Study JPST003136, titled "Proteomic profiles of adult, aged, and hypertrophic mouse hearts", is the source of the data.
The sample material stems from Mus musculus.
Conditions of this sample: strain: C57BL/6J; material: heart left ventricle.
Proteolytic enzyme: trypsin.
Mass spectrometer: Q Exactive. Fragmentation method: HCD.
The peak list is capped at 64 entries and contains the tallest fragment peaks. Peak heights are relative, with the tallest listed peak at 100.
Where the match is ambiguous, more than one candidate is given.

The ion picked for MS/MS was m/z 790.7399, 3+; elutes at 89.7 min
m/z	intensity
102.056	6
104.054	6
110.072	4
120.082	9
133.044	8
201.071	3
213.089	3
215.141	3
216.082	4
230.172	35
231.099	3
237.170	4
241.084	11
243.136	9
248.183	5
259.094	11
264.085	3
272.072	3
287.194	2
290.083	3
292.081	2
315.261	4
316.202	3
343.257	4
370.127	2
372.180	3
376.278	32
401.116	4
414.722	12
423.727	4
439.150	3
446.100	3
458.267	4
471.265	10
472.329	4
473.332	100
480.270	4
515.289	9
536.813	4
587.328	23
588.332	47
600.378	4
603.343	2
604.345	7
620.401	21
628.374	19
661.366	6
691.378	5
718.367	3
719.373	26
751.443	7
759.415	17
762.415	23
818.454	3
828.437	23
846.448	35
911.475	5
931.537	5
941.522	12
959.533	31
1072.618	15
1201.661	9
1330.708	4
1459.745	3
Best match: (tmt)-PMGIMSILEEEC(cam)MFPK(tmt)
Conf.: confident
Modifications: a TMT 6/10/11-plex tag on the N-terminus, carbamidomethylation on C12 and a TMT 6/10/11-plex tag on K16; Matched intensity: 68%
Ion assignments:
imm. E	102.056
imm. M	104.054
imm. F	120.082
imm. C(cam)	133.044
internal-LE-28	215.141
tag ion	230.172
internal-EE-28	231.099
y2^2	237.170
internal-EE-18	241.084
internal-LE	243.136
internal-EE	259.094
internal-C(cam)M-28	264.085
internal-EC(cam)-18	272.072
internal-EC(cam)	290.083
internal-C(cam)M	292.081
internal-LEE	372.180
y1	376.278
internal-C(cam)MF	439.150
b2	458.267
y2	473.332
b3	515.289
a4	600.378
y3	620.401
b4	628.374
y4	751.443
b5	759.415
a6	818.454
b6-18	828.437
b6	846.448
y5	911.475
a7	931.537
b7-18	941.522
b7	959.533
b8	1072.618
b9	1201.661
b10	1330.708
b11	1459.745